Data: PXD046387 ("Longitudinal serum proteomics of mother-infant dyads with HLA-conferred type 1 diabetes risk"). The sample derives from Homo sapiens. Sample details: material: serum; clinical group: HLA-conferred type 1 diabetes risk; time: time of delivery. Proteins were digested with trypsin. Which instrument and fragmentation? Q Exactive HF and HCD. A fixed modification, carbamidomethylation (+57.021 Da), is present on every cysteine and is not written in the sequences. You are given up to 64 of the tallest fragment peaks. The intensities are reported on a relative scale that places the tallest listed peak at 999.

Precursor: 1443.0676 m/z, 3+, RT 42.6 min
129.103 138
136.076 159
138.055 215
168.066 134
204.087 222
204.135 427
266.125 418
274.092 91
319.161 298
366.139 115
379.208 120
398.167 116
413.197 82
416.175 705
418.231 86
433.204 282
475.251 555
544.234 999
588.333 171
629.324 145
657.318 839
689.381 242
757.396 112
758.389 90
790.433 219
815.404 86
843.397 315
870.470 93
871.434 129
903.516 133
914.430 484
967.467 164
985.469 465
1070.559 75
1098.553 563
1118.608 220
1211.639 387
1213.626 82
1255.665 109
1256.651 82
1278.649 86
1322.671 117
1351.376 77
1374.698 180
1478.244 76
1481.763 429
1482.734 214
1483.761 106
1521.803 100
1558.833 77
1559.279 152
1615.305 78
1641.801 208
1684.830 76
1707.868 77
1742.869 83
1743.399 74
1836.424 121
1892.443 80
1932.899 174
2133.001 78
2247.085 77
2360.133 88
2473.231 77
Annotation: 129.103 y1-H2O; 136.076 immonium Y; 204.135 y2; 266.125 int HQ; 319.161 y3; 379.208 int HQI; 398.167 b3-H2O; 413.197 b6-H2O^2+; 416.175 b3; 418.231 y4; 475.251 y5; 544.234 b4; 588.333 y6; 629.324 a5; 657.318 b5; 689.381 y7; 790.433 y8; 815.404 a6; 843.397 b6; 871.434 b14^2+; 903.516 y9; 914.430 b7; 967.467 b8-H2O; 985.469 b8; 1070.559 a9; 1098.553 b9; 1118.608 y11; 1211.639 b10; 1255.665 y12; 1374.698 b11; 1481.763 y14; 1615.305 y28^2+; 1641.801 y15; 1684.830 b13; 1742.869 y31^2+; 1892.443 y33^2+; 1932.899 y17; 2133.001 y19; 2247.085 y20; 2360.133 y21; 2473.231 y22
Proposed sequence: MFHQIWAALLYFYGIILNSIYQCPEHSQLTTLGVDGK
Match probability: 99%
Modifications: only the fixed ones; Molecular formula: C202H300N48O54S2; Calculated monoisotopic mass: 4326.1646 Da; Mass error: +3.8 ppm; Bonds covered: 28 of 36; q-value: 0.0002; From protein: Apolipoprotein M (APOM, O95445); Protein positions: 1-37; Taxon: Homo sapiens; Observed mass: 4326.181 Da; Residues whose order the peaks leave open: M1-H3, F12-Y13, S19-I20, Y21-Q22, P24-E25, S27-Q28, G36-K37